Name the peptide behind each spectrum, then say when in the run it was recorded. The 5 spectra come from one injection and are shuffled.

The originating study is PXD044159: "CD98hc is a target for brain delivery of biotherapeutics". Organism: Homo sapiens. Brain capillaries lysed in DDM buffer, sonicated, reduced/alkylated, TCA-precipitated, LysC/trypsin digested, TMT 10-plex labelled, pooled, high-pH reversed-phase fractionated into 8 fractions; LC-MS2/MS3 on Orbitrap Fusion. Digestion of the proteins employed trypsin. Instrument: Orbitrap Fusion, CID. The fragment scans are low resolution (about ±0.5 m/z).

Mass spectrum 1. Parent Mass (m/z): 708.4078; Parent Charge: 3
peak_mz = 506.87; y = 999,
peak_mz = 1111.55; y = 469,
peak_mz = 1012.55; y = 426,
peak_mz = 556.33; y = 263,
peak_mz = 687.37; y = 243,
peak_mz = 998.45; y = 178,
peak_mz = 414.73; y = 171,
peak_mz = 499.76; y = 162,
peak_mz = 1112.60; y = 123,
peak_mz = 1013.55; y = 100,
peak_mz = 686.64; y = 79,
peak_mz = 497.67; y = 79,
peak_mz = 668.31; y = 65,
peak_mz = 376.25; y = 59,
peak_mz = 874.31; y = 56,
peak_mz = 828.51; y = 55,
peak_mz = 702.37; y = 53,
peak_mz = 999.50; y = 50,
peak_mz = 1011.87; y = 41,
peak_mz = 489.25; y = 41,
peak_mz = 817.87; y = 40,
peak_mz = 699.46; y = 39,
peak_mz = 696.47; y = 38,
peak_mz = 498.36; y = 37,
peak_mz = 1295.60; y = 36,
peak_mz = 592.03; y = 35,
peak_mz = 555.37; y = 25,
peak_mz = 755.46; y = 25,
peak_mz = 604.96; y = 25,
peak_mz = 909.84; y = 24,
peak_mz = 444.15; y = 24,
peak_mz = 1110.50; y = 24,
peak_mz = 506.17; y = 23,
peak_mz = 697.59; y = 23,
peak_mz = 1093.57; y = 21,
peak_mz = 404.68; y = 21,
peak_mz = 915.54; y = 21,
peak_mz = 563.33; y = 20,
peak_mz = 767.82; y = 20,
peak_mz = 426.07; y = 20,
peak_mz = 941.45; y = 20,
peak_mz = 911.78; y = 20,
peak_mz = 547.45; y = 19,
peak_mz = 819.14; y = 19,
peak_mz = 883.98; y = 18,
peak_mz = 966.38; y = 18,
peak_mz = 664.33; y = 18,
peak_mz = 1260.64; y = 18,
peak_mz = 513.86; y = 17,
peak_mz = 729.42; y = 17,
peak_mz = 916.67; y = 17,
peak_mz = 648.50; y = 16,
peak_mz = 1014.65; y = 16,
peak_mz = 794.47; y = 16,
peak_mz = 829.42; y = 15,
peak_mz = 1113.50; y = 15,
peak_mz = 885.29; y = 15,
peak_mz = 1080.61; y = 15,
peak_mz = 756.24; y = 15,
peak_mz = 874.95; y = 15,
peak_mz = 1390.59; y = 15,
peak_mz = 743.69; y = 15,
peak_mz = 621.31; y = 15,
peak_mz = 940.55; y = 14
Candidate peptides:
1) [TMT6plex]-PVEISADGLPSPNQLK[TMT6plex] - 99%
Fragment assignments: 506.87 y7^2, 1111.55 b9, 1012.55 y7, 556.33 b9^2, 998.45 b8, 414.73 y5^2, 499.76 b8^2, 1112.60 b9 M+1, 1013.55 y7 M+1, 668.31 b4, 376.25 y1, 874.31 b15^2, 828.51 y5, 702.37 parent-H2O^3, 999.50 b8 M+1, 489.25 y2, 817.87 b14^2, 1295.60 b11, 592.03 y9^2, 555.37 b3, 755.46 b5, 604.96 b10^2, 1093.57 b9-H2O, 915.54 y6, 563.33 y8^2, 426.07 b2, 941.45 b7, 829.42 y5 M+1
Eluted at 126.4 min

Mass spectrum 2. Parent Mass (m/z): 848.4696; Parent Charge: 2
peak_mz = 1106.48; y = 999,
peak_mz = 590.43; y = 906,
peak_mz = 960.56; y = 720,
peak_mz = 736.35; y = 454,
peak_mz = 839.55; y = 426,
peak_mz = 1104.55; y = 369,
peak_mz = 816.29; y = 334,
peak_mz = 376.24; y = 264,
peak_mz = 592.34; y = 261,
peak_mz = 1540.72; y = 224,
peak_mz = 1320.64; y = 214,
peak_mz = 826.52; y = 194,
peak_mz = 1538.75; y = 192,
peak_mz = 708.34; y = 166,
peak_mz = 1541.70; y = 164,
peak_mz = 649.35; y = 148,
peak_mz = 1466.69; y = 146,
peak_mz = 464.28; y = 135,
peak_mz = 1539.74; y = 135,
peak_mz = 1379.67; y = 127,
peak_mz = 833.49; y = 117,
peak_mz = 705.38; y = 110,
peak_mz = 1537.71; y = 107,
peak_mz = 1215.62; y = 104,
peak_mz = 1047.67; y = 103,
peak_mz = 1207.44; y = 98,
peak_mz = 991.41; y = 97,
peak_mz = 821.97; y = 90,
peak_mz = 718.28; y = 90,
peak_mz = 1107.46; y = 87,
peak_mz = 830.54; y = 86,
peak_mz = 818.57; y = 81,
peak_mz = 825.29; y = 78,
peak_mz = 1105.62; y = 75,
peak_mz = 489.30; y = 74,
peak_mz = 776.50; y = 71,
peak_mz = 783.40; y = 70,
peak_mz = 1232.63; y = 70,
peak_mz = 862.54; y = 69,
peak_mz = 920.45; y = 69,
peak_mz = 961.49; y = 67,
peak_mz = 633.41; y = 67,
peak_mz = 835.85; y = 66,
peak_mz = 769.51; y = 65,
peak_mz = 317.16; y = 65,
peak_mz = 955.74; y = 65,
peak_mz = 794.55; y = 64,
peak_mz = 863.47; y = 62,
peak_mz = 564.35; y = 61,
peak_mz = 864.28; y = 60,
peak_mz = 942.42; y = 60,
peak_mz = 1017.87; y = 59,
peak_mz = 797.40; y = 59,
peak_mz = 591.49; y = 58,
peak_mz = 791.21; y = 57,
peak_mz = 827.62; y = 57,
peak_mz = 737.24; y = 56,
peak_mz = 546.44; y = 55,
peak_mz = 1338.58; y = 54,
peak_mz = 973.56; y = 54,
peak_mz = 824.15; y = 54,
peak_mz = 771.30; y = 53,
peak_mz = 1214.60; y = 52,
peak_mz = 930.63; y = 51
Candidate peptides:
1) [TMT6plex]-SFQGSPSADTLK[TMT6plex] - 99%
Fragment assignments: 1106.48 b9, 590.43 y3, 960.56 y7, 736.35 b5, 839.55 parent-H2O^2, 1104.55 y9, 376.24 y1, 592.34 b3, 1320.64 b11, 708.34 a5, 649.35 b4, 464.28 b2, 1379.67 y11, 833.49 b6, 705.38 y4, 1215.62 y10-NH3, 1047.67 y8, 1207.44 b10, 991.41 b8, 718.28 b5-H2O, 1107.46 b9 M+1, 1105.62 y9 M+1, 489.30 y2, 776.50 y5, 1232.63 y10, 920.45 b7, 961.49 y7 M+1, 317.16 b1, 564.35 a3, 591.49 y3 M+1, 737.24 b5 M+1, 973.56 b8-H2O, 1214.60 y10-H2O
Eluted at 55.6 min

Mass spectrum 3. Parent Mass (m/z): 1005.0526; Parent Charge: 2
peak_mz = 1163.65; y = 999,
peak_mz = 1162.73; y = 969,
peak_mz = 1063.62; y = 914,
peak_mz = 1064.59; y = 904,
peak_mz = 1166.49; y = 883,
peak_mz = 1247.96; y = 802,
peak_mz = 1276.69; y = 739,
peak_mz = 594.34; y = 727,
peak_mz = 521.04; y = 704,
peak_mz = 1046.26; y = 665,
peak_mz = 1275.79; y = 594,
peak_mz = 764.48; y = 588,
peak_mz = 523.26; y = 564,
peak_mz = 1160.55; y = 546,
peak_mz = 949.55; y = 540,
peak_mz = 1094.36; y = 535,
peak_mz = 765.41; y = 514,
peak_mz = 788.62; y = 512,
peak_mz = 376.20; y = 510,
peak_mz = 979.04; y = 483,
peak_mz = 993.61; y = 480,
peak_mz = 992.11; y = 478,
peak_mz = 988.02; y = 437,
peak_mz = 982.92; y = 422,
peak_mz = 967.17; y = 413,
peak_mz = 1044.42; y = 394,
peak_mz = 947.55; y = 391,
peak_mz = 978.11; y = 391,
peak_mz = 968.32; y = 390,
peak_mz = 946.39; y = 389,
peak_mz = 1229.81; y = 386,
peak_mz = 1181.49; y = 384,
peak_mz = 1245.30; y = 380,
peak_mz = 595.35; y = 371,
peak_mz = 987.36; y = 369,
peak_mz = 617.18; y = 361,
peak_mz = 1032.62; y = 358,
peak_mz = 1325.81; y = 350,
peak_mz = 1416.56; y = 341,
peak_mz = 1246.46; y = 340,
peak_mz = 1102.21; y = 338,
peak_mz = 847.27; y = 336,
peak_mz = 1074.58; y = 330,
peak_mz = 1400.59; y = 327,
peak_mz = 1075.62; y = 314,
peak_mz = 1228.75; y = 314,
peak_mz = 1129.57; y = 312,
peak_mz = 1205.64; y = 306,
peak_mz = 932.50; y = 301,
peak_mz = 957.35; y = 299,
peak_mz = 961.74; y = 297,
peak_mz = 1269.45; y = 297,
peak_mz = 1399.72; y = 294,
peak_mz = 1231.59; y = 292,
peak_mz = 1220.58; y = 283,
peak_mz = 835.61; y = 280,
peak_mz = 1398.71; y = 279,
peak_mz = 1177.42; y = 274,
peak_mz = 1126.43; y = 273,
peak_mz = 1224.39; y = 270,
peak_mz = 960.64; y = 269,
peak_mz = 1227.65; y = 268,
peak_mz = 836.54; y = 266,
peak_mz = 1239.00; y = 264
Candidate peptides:
1) EYGGLDVLVNNAGIAFK[TMT6plex] - 99%
Fragment assignments: 1162.73 y9, 1063.62 y8, 594.34 y3, 1275.79 y10, 764.48 y5, 523.26 y2, 949.55 y7, 376.20 y1, 946.39 b9, 595.35 y3 M+1, 1399.72 b14-NH3 M+1, 835.61 y6, 1398.71 b14-NH3, 1227.65 b12-H2O
Eluted at 166.0 min

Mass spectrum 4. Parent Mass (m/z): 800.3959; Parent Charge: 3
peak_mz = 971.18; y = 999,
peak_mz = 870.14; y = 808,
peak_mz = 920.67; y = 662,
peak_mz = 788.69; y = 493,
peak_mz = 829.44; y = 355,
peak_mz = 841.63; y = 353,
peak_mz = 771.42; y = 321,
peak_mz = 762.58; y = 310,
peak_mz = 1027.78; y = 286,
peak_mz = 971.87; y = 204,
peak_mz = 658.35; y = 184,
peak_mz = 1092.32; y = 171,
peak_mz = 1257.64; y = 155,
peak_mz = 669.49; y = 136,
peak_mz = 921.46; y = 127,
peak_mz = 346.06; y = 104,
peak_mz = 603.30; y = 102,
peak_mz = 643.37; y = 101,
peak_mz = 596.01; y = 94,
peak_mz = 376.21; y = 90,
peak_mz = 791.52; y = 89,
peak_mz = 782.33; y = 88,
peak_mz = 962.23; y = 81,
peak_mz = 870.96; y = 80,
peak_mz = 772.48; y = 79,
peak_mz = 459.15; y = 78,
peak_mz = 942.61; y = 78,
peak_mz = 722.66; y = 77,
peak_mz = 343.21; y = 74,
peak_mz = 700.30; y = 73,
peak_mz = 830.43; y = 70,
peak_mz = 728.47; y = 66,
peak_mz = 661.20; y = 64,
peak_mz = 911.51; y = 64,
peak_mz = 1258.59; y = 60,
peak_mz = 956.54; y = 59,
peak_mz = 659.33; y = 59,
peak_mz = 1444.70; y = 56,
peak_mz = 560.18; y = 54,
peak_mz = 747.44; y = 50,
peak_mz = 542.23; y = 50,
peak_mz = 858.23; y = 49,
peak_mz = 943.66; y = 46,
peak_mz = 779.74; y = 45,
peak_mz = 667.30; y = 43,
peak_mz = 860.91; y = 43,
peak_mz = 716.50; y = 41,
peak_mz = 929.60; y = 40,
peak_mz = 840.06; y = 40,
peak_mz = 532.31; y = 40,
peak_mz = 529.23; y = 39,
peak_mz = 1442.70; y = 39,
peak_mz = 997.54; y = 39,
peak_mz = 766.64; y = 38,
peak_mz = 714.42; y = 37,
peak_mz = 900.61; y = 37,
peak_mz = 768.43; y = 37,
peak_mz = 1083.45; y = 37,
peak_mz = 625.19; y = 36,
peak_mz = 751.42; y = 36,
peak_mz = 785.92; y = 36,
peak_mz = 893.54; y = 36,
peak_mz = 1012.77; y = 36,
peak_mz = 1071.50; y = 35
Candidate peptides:
1) SEEITTGSAWFSFLESHNK[TMT6plex] - 99%
Fragment assignments: 971.18 y15^2, 870.14 y13^2, 920.67 y14^2, 841.63 y12^2, 771.42 y18^3, 762.58 y10^2, 1027.78 y16^2, 1092.32 y17^2, 669.49 y9^2, 346.06 b3, 643.37 b6-H2O, 596.01 y8^2, 376.21 y1, 962.23 y15-H2O^2, 459.15 b4, 700.30 b7-H2O, 661.20 b6, 956.54 y6, 560.18 b5, 542.23 b5-H2O, 714.42 y4
Eluted at 137.1 min

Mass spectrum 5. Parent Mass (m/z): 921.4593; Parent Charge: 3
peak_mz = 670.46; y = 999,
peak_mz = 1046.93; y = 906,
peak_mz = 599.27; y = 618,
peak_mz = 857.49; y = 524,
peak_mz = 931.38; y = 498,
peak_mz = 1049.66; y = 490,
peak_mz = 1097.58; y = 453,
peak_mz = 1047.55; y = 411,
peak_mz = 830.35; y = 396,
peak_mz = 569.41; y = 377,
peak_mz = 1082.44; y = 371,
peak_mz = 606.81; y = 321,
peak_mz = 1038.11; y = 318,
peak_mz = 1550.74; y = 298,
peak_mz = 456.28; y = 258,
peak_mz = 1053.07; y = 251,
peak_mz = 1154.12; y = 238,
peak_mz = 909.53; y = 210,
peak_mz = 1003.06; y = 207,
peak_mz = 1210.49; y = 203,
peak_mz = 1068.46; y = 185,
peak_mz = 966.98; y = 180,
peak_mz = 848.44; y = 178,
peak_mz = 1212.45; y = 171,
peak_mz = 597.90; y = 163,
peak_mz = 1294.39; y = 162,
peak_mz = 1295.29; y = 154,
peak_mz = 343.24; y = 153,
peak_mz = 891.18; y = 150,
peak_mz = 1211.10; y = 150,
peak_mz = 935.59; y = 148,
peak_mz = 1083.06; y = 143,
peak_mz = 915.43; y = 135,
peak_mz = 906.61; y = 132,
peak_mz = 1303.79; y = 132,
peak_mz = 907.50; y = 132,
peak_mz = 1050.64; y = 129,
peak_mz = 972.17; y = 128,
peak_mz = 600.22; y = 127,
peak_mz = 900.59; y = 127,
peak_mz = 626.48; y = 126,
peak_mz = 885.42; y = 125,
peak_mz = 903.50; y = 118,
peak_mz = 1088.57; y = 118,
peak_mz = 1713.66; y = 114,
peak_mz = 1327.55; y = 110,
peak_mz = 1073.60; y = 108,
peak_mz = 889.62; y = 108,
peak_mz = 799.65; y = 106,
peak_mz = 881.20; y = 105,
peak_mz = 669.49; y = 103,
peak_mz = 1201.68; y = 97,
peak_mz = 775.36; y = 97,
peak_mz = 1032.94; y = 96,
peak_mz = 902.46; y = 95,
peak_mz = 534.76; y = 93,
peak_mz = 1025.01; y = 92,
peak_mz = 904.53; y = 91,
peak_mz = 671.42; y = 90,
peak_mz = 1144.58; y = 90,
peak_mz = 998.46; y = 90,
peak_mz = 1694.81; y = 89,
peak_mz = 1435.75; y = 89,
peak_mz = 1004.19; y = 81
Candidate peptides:
1) [TMT6plex]-ILITPPANPC[Carbamidomethyl]EDGSHTC[Carbamidomethyl]APAGQAR - 99%
Fragment assignments: 670.46 b4, 1046.93 y20^2 or b17^2, 599.27 y6, 857.49 y16^2, 931.38 y9, 1049.66 b8, 1097.58 y21^2, 830.35 y8, 569.41 b3, 1082.44 b18^2, 606.81 y12^2, 1038.11 b17-H2O^2 or y20-H2O^2, 1550.74 b12, 456.28 b2, 1154.12 y22^2, 1210.49 y23^2, 1068.46 y10, 966.98 b16^2, 1212.45 y12, 597.90 y12-H2O^2, 343.24 b1, 935.59 b7, 915.43 parent-H2O^3, 1050.64 b8 M+1, 600.22 y6 M+1, 1088.57 y21-H2O^2, 1713.66 y16, 1327.55 y13, 1073.60 b18-H2O^2, 1201.68 y23-H2O^2, 534.76 y10^2, 671.42 b4 M+1, 998.46 y19^2, 1694.81 b14, 1435.75 b11
Eluted at 73.4 min